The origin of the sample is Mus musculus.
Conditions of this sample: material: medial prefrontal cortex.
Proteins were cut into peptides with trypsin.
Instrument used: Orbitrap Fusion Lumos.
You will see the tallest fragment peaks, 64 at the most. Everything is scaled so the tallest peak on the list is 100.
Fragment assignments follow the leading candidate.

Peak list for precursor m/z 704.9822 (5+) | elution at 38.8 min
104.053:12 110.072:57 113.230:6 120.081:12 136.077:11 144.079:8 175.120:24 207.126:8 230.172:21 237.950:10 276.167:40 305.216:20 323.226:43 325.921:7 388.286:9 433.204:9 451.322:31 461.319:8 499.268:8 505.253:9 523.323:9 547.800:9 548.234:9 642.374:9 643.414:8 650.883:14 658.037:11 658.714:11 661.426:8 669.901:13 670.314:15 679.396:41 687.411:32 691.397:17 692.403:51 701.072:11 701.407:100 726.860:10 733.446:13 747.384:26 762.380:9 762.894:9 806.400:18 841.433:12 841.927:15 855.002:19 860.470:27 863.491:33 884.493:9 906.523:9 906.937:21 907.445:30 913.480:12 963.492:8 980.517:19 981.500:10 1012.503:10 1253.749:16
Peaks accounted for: {"175.120": "y1 +R", "433.204": "y3 +EE", "548.234": "y4 +D", "670.314": "y8 2+", "726.860": "y9 2+ +I", "762.380": "y10 2+ +A", "906.937": "y13 2+ +MAS", "963.492": "y14 2+ +I", "691.397": "b4", "523.323": "b7 2+ +VVR", "650.883": "b10 2+ +PAS", "701.407": "b11 2+ +T", "855.002": "b14 2+ +PPI", "642.374": "b10-NH3 2+", "692.403": "b11-H2O 2+", "661.426": "int IK[+304.2071]D", "104.053": "imm. M", "305.216": "intact tag", "907.445": "y13 2+ M+1"}
Proposed sequence: [+304.2071]-AVSEVVRPASTPPIMASAIK[+304.2071]DEDDEER 90%
Molecular formula: C138[13C]14H252N36[15N]4O52S
Error: +10.5 ppm
Bond coverage: 12 of 26
Precursor neutral mass: 3519.875 Da
Residues whose order the peaks leave open: A1-E4, V5-R7, P8-S10, M15-S17, K20-D23